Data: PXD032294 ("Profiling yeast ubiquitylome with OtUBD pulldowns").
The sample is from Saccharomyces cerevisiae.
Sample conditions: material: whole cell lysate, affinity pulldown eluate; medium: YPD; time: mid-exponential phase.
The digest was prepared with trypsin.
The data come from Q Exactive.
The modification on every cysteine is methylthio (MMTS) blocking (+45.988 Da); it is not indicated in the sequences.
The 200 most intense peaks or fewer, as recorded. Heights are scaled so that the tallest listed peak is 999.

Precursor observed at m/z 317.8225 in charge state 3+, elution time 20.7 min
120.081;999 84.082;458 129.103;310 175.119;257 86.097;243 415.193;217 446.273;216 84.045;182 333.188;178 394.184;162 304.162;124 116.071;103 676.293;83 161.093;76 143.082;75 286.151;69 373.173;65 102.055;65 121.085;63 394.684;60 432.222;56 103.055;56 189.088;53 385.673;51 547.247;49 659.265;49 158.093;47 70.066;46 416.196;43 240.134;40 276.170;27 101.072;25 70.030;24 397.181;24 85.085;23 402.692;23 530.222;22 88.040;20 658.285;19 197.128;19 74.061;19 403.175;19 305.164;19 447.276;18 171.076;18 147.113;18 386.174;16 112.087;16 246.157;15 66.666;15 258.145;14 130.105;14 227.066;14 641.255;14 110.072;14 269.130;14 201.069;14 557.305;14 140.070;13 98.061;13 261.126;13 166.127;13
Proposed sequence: FKEDQER
Confidence: 99%
Formula: C40H62N12O15
Bond coverage: 6 of 6
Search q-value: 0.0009
Neutral mass: 950.446 Da
Assignments: 175.119 y1, 304.162 y2, 432.222 y3, 547.247 y4, 676.293 y5, 402.692 y6(2+), 276.170 b2, 158.093 y1-17, 286.151 y2-18, 415.193 y3-17, 530.222 y4-17, 658.285 y5-18, 659.265 y5-17, 394.184 y6-17(2+), 240.134 int(KE-18), 258.145 int(KE), 373.173 int(KED), 84.045 imm(E-18), 84.082 imm(K-17), 88.040 imm(D), 101.072 imm(Q), 102.055 imm(E), 112.087 imm(R-17), 120.081 imm(F), 85.085 imm(K-17) isotope, 121.085 imm(F) isotope, 305.164 y2 isotope, 394.684 y6-17(2+) isotope, 416.196 y3-17 isotope